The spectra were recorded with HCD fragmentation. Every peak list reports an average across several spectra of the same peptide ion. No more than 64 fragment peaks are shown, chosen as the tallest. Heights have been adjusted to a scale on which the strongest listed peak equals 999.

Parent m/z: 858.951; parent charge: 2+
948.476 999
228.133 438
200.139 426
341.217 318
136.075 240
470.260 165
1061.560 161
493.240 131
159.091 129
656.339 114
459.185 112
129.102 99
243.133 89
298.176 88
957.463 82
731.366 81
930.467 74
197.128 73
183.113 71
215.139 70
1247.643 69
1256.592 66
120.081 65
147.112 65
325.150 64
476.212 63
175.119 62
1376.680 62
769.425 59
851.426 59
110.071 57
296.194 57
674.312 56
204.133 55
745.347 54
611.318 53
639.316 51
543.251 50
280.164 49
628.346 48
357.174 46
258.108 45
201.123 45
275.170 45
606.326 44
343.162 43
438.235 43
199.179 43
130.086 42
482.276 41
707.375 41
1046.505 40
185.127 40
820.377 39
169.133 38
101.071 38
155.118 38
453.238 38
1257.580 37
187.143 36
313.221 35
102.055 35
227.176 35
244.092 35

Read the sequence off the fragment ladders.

For precursor m/z 858.951 and charge 2+: neutral mass 1715.887 Da.

y series | from C-terminus | start H2O + H+ (19.018):
y1 147.112: +128.094 = K
y2 204.133: +57.021 = G
y3 275.170: +71.037 = A
y 493.240: +218.070 = possibly A + M(+15.99), or M + S (order not shown)
y 606.326: +113.086 = L/I
y 707.375: +101.049 = T
y 851.426: +144.051 = possibly G + S (order not shown)
y 948.476: +97.050 = P
y 1061.560: +113.084 = L/I
y 1247.643: +186.083 = W
y 1376.680: +129.037 = E
From the last y ion up to MH+: 340.21 = a stretch of undetermined residues

b series (read from the N-terminus; start 1.007, a proton):
b2 228.133: +227.126 = possibly A + R, or L/I + N, or Q + V (order not shown)
b3 341.217: +113.084 = L/I
b4 470.260: +129.043 = E
b5 656.339: +186.079 = W
b6 769.425: +113.086 = L/I

Reading, N- to C-terminus: <gap 227.126>LEWLP<gap 144.051>TL<gap 218.070>AGK (unresolved stretches are given as masses). Mass does not tell L from I, so L stands for either.

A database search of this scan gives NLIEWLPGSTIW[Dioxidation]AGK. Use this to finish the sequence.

Gap 227.126 -> NL (227.127)
Gap 144.051 -> GS (144.053)
Gap 218.070 -> W[Dioxidation] (218.069)
Whole peptide: calculated 1715.888 Da, measured 1715.887.

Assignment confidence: 0.99
Fragment ions:
948.476: y9
228.133: b2
200.139: a2
341.217: b3
470.260: b4
1061.560: y10
493.240: y4
159.091: imm(W)
656.339: b5
129.102: y1-H2O
243.133: IE internal
930.467: y9-H2O
197.128: TI-H2O internal
215.139: TI internal
1247.643: y11
147.112: y1
476.212: y4-NH3
1376.680: y12
769.425: b6
851.426: y8
674.312: PGSTIW[Dioxidation] internal
204.133: y2
639.316: b5-NH3
628.346: a5
275.170: y3
606.326: y5
343.162: PGST internal
199.179: LI-CO internal
130.086: y1-NH3
707.375: y6
453.238: b4-NH3
187.143: TI-CO internal
313.221: a3
102.055: imm(E)
227.176: LI internal